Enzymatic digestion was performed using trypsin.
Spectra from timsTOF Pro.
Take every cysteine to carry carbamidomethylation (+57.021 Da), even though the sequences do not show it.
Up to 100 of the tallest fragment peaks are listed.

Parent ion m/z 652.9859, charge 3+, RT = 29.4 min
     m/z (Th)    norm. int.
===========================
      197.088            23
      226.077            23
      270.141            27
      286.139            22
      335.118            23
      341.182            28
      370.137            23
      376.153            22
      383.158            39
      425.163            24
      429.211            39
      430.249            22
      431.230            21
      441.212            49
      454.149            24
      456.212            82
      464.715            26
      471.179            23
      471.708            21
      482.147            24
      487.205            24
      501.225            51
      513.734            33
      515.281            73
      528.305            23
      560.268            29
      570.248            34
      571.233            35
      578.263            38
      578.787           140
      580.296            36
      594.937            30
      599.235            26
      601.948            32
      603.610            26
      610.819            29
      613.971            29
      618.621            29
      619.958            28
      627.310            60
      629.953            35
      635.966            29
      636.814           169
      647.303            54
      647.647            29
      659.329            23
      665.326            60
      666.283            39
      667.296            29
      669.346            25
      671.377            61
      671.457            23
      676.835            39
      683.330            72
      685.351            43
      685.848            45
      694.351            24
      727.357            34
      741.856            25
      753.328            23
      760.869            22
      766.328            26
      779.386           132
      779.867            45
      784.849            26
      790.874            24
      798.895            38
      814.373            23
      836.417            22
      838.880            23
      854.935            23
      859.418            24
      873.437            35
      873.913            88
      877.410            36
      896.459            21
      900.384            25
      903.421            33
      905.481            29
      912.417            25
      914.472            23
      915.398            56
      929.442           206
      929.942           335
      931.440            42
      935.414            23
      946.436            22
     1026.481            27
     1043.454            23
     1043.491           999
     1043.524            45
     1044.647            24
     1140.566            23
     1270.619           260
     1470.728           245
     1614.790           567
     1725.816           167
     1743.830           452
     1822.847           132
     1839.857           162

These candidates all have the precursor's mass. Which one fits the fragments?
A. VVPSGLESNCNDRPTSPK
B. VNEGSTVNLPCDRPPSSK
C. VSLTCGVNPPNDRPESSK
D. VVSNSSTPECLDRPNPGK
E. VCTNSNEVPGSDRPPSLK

Choice B, VNEGSTVNLPCDRPPSSK. Counting the matched b and y ions gives 3 for A, 14 for B, 1 for C, 3 for D and 2 for E.

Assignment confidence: almost certain
Identified fragments: 197.088 (b2-NH3), 383.158 (b4-NH3), 464.715 (y8-H2O^2+), 487.205 (b5), 513.734 (y9-NH3^2+), 515.281 (y5), 570.248 (b6-H2O), 571.233 (b6-NH3), 578.787 (y10^2+), 619.958 (y17^3+), 627.310 (y11-NH3^2+), 647.303 (precursor-NH3^3+), 671.377 (y6), 676.835 (y12-NH3^2+), 685.351 (y12^2+), 685.848 (y12^2+ isotope), 727.357 (y13-NH3^2+), 779.386 (y14^2+), 798.895 (y15-H2O^2+), 896.459 (b9-H2O), 914.472 (b9), 929.442 (y17^2+), 929.942 (y17^2+ isotope), 946.436 (y8), 1026.481 (y9-NH3), 1043.491 (y9), 1270.619 (y11), 1470.728 (y13), 1614.790 (y15), 1725.816 (y16-H2O), 1743.830 (y16), 1839.857 (y17-H2O)